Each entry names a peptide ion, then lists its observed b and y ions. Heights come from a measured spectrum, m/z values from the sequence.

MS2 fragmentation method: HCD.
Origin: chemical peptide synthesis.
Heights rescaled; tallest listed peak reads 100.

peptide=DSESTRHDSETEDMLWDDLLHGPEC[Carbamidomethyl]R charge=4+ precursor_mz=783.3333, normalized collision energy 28
(175.12) 18.0 y1
(203.07) 11.0 b2
(335.15) 14.0 y2
(378.17) 44.0 y6++
(434.71) 8.0 y7++
(464.69) 18.0 b8++
(491.25) 15.0 y8++
(508.21) 18.0 b9++
(548.76) 16.0 y9++
(561.24) 28.0 y4
(572.73) 32.0 b10++
(606.28) 19.0 y10++
(618.27) 100.0 y5
(623.25) 25.0 b11++
(687.77) 26.0 b12++
(699.32) 52.0 y11++
(745.29) 87.0 b13++
(755.33) 98.0 y6
(755.86) 56.0 y12++
(810.81) 43.0 b14++
(813.35) 7.0 b7
(821.38) 32.0 y13++
(867.35) 26.0 b15++
(868.41) 21.0 y7
(878.89) 31.0 y14++
(933.74) 15.0 y23+++
(943.41) 19.0 y15++
(976.76) 8.0 y24+++
(981.49) 12.0 y8
(993.94) 13.0 y16++
(1096.52) 14.0 y9
(1101.98) 9.0 y18++
(1131.96) 14.0 b19++
(1144.45) 8.0 b10
(1188.50) 7.0 b20++
(1211.55) 13.0 y10
(1397.63) 7.0 y11

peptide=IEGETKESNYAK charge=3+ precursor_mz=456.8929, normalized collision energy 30
(147.11) 43.0 y1
(218.15) 9.0 y2
(243.13) 51.0 b2
(300.16) 7.0 b3
(420.22) 10.0 y7++
(470.74) 62.0 y8++
(535.26) 22.0 y9++
(563.77) 100.0 y10++
(628.29) 75.0 y11++
(839.43) 74.0 y7
(940.47) 90.0 y8

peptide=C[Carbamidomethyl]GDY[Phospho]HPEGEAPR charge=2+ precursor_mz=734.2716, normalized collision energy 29
(175.12) 8.0 y1
(272.17) 15.0 y2
(333.09) 3.0 b3
(343.21) 14.0 y3
(446.72) 7.0 y8++
(529.27) 16.0 y5
(568.23) 29.0 y9++
(576.12) 9.0 b4
(625.75) 9.0 y10++
(654.26) 9.0 y11++
(658.32) 2.0 y6
(713.17) 34.0 b5
(755.37) 100.0 y7
(892.43) 16.0 y8
(939.27) 6.0 b7
(1125.33) 8.0 b9
(1196.37) 7.0 b10